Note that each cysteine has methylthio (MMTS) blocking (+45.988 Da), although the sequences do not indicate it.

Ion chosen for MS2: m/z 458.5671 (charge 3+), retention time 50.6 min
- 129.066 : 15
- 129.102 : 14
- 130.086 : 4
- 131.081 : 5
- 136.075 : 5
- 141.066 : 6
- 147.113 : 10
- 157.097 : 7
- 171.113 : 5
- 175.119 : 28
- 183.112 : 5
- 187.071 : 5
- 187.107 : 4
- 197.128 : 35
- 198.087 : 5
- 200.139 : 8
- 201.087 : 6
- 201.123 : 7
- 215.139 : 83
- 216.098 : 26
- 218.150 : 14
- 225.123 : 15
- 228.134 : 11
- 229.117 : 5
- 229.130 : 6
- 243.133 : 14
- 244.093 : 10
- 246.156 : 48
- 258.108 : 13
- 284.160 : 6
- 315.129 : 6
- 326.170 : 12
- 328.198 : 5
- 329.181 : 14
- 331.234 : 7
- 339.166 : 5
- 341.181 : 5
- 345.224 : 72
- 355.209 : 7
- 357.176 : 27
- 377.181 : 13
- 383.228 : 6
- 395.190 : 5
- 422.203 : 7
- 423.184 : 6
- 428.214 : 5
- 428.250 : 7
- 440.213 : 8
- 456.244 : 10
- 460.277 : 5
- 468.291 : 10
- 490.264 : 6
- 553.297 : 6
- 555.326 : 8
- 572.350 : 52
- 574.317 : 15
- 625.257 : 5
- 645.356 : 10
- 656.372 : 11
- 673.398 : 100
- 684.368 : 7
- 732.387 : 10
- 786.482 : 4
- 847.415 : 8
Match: VGAEVADSANEIAK
Probability correct: 99%
Other candidates: none
Mods: none
Monoisotopic mass: 1372.6834 Da
Mass error: -2.9 ppm
Protein match: Uncharacterized protein (AXG93_773s1860, A0A176WCI0)
Position in protein: 49-62
Neutral mass: 1372.679 Da
Annotation:
a2 129.102
y1-17 130.086
y1 147.113
b2 157.097
a3 200.139
y2-17 201.123
y2 218.150
b3 228.134
a4 329.181
y3 331.234
b4-18 339.166
b4 357.176
a5 428.250
b5 456.244
y4 460.277
y5 574.317
y6 645.356
y7 732.387
y8 847.415

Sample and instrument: Species sampled: Marchantia polymorpha. Proteolytic enzyme: trypsin. Recorded with HCD fragmentation (instrument: Orbitrap Exploris 480).